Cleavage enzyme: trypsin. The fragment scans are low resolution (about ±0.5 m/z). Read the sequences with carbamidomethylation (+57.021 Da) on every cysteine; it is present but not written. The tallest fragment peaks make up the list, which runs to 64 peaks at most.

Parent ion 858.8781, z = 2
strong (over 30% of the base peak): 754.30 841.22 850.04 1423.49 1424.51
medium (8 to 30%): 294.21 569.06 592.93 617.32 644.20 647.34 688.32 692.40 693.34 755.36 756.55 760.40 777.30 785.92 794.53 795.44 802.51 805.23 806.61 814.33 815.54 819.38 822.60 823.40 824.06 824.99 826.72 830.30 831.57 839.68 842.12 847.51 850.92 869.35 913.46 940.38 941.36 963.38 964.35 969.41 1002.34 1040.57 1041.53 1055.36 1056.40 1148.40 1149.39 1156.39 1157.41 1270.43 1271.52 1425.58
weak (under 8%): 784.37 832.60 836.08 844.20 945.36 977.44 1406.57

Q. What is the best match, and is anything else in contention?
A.
#1 FGELNTDADGKCDFK | confident, 99%

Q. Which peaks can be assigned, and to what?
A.
- y2, 294.21
- y4, 569.06
- y6, 754.30
- y7, 869.35
- y8, 940.38
- y9, 1055.36
- y10, 1156.39
- y11, 1270.43
- y12^2, 692.40
- b7, 777.30
- b9, 963.38
- b11, 1148.40
- b13, 1423.49
- b6-H2O, 644.20
- b8-H2O, 830.30
- b9-H2O, 945.36
- b10-H2O, 1002.34
- b13-NH3, 1406.57
- precursor-H2O^2, 850.04
- y6 M+1, 755.36
- y8 M+1, 941.36
- y9 M+1, 1056.40
- y10 M+1, 1157.41
- y11 M+1, 1271.52
- b13 M+1, 1424.51